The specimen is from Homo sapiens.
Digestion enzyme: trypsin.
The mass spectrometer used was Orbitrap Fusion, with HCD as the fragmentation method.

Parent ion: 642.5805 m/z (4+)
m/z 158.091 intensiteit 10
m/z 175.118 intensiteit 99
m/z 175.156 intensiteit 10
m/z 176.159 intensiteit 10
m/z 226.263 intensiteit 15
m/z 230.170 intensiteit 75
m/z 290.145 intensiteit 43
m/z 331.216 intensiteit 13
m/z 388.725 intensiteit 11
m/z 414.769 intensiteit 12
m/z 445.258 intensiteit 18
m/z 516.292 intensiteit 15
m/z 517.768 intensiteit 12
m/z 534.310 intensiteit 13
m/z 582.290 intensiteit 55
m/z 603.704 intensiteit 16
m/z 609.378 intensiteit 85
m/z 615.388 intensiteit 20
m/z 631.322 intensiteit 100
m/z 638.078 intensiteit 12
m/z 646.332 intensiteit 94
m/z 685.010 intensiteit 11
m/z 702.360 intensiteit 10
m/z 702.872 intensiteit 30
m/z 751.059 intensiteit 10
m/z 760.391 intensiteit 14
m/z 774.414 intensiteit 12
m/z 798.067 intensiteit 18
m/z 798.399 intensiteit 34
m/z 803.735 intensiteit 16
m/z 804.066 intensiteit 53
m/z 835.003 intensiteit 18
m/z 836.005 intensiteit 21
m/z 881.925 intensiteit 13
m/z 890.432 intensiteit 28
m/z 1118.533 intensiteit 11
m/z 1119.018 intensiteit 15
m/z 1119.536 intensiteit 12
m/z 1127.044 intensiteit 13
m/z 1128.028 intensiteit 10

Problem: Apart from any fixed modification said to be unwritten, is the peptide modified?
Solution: Yes, it carries a TMT 6/10/11-plex tag on the N-terminus, deamidation on N4, a TMT 6/10/11-plex tag on K7 and a TMT 6/10/11-plex tag on K13.

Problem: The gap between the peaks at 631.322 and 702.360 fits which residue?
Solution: The gap comes to 71.038. The residue that fits is alanine (A), residue mass 71.037.

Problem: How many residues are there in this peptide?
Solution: Peptide length = 16 residues.

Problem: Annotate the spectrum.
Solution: y_1 +R (175.12), y_2 +D (290.15), y_4++ +K[TMT6plex]E (388.73), y_6++ +EE (517.77), y_7++ +E (582.29), y_12+++ (646.33), b_1 +[TMT6plex]-T (331.22), b_2 +N (445.26), b_3 +A (516.29), b_4 +N[Deamidated] (631.32), b_5 +A (702.36), b_9++ (702.87), b_15+++ (798.40), y_1-NH3 (158.09), p-H2O++++ (638.08), whole tag (230.17)

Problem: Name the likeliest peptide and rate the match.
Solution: [TMT6plex]-TNAN[Deamidated]AEK[TMT6plex]TDEEEK[TMT6plex]EDR
Confidence: 99%
Lower-ranked matches: n/a

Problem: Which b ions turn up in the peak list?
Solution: b1, b2, b3, b4, b5, b9 and b15.

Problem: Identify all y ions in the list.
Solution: y1, y2, y4, y6, y7 and y12.

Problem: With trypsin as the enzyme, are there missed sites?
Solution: 2 altogether: after K7 and K13.